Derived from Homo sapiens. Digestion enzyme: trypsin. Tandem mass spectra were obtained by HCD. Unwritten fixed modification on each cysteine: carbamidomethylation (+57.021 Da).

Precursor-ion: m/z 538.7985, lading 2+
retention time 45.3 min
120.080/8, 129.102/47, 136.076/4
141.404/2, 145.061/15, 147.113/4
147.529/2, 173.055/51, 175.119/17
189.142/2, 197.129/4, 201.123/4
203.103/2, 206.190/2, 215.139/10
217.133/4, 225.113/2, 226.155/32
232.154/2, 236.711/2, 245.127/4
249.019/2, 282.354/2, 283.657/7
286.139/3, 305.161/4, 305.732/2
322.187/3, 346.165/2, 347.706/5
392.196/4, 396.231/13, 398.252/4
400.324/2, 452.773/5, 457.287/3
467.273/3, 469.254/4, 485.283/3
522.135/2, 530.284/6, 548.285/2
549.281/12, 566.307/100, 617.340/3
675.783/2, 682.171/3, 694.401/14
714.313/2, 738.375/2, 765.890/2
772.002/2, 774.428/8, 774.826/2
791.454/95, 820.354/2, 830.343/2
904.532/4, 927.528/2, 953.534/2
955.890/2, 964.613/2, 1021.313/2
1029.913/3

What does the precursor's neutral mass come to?
1075.582 Da. Working: subtract the proton mass 1.00728 from the m/z, then multiply by 2.

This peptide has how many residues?
Length: 8 residues.

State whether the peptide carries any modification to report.
Affirmative: carbamylation on the N-terminus.

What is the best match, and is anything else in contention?
1. (+43.01)-ELPKPFFR	99%

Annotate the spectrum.
- F immonium, 120.080
- a1, 145.061
- b1, 173.055
- y1, 175.119
- internal PF-CO, 217.133
- internal PK, 226.155
- internal PF, 245.127
- y4++, 283.657
- b2, 286.139
- y2-NH3, 305.161
- y2, 322.187
- y5++, 347.706
- internal PFF, 392.196
- y6++, 396.231
- y7++, 452.773
- y3, 469.254
- precursor-NH3++, 530.284
- y4-NH3, 549.281
- y4, 566.307
- internal PKPFF, 617.340
- y5, 694.401
- b6-NH3, 738.375
- y6-NH3, 774.428
- y6, 791.454
- y7, 904.532

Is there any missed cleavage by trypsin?
The peptide contains none.

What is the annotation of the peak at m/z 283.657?
For m/z 283.657, the assignment is y4++: the last 4 residues (PFFR), charge 2+.